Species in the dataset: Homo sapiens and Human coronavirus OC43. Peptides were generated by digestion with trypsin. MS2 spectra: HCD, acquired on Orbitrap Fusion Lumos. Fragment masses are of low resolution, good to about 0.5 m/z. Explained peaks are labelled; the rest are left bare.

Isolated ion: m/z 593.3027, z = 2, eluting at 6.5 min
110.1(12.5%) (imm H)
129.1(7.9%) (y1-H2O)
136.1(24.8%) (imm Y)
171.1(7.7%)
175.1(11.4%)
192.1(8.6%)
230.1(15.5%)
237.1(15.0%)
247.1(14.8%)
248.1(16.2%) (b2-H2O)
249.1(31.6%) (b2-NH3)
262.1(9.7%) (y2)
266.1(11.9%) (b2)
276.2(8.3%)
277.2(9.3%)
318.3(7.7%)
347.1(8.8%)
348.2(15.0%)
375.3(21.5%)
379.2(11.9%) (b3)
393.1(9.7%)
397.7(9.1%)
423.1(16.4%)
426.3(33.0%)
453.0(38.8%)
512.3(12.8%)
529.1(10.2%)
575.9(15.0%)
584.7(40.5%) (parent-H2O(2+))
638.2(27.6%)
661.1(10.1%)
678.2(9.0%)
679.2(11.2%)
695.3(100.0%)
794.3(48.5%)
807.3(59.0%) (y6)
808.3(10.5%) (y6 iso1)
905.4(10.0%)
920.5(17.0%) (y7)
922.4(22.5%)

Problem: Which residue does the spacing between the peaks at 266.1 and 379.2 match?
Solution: The spacing comes out at 113.1. That corresponds to leucine or isoleucine (L/I), residue mass 113.1.

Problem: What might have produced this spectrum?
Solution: {"QHIPYREDK": "very high"}

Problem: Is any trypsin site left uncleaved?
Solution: 1 missed: after R6.